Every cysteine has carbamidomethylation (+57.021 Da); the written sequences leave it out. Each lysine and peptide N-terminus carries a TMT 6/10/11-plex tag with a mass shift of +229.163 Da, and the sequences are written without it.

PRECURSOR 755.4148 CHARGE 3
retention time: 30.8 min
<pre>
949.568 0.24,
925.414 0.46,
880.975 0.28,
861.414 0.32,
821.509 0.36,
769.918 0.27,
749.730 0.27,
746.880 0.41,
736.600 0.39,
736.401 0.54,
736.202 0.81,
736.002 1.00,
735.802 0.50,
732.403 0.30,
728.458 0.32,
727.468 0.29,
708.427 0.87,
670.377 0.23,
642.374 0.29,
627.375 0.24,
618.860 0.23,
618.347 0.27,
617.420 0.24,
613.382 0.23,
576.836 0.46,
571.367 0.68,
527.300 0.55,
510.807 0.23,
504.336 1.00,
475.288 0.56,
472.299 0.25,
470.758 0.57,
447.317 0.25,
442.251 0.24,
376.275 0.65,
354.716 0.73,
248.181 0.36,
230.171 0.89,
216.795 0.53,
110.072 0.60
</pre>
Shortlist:
1) EIVHIQAGQ(-17.03)CGNQIGAK: 25%
2) EIVHIQAGQCGN(-17.03)QIGAK: 20%
3) EIVHLQAGQCGN(-17.03)QIGAK: 20%
4) EIVHIQAGQCGNQ(-17.03)IGAK: 5%
Precursor neutral mass: 2263.223 Da
Annotation (top candidate): imm H 110.072, intact tag 230.171, b4++ 354.716, y1 376.275, y2 447.317, b2 472.299, b6++ 475.288, y3 504.336, b7++ 510.807, b3 571.367, y4 617.420, b4 708.427, y5-NH3 728.458, b5 821.509, b6 949.568

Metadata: The sample analysed here came from Rattus norvegicus. The sample: material: adenohypophysis; multiplexed conditions: negative control and GnRH (gonadorelin) treated. The digesting enzyme was trypsin. Mass spectrometer Q Exactive HF, fragmentation HCD.